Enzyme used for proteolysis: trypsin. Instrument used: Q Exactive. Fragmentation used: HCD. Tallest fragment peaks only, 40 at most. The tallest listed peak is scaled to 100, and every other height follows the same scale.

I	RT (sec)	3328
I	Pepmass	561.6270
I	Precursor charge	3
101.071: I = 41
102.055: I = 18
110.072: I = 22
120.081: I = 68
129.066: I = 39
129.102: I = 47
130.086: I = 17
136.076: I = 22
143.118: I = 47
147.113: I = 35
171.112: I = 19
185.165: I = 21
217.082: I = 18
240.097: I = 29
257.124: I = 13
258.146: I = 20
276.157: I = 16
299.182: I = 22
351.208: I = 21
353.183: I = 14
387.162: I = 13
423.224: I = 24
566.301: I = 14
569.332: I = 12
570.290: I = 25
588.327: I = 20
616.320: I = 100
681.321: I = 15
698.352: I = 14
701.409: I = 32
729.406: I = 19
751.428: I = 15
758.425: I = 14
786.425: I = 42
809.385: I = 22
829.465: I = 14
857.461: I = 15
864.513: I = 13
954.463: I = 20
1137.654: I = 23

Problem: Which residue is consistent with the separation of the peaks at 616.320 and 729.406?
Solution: Gap of 113.086 observed, consistent with residue mass 113.084 for leucine or isoleucine (L/I).

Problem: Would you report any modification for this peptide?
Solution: No.

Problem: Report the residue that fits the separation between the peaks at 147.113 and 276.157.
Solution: The gap amounts to 129.044; the matching residue is glutamate (E) at residue mass 129.043.

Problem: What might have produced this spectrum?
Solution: AARPYGIGAQQFFEK
ID confidence: firm, 99%

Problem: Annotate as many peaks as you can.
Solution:
imm. Q	101.071
imm. E	102.055
imm. F	120.081
GA internal	129.066
y1-H2O	129.102
y1-NH3	130.086
imm. Y	136.076
GI-CO internal	143.118
y1	147.113
GI internal	171.112
QQ internal	257.124
y2-H2O	258.146
y2	276.157
b3	299.182
y3	423.224
y4	570.290
a6	588.327
b6	616.320
y5-NH3	681.321
y5	698.352
a7	701.409
b7	729.406
a8	758.425
b8	786.425
y6-NH3	809.385
a9	829.465
b9	857.461
y8	954.463

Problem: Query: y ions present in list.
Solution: y1, y2, y3, y4, y5 and y8.

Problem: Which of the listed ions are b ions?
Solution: b3, b6, b7, b8 and b9.

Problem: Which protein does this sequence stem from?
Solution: ATP synthase subunit gamma, mitochondrial (ATPsyngamma, O01666), residues 66 to 80.